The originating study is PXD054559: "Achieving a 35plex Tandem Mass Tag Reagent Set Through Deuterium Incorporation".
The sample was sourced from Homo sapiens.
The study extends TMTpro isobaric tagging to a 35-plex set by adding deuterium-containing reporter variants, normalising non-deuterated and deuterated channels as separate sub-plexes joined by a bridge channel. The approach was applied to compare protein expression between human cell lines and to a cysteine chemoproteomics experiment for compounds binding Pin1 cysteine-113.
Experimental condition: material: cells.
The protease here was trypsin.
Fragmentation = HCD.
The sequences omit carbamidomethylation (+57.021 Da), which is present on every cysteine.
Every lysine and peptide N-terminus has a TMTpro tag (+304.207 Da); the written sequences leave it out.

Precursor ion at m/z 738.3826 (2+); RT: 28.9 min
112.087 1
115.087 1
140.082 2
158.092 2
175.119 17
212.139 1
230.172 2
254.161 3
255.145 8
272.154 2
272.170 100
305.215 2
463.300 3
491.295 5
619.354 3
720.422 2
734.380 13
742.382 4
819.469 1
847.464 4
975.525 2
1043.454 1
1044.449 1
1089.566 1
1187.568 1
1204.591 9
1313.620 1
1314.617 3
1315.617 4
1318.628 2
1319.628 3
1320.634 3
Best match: WQDIQNDPR
Assignment confidence: 99%
Monoisotopic mass: 1474.7489 Da
Share of listed intensity explained: 86%
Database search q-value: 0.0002
Labelled peaks: y1 at 175.119; y2 at 272.170; y6 at 742.382; b1 at 491.295; b2 at 619.354; b3 at 734.380; b4 at 847.464; b5 at 975.525; b6 at 1089.566; b7 at 1204.591; y1-NH3 at 158.092; y2-H2O at 254.161; y2-NH3 at 255.145; b7-NH3 at 1187.568; a1 at 463.300; a4 at 819.469; imm R-NH3 at 112.087; whole tag at 305.215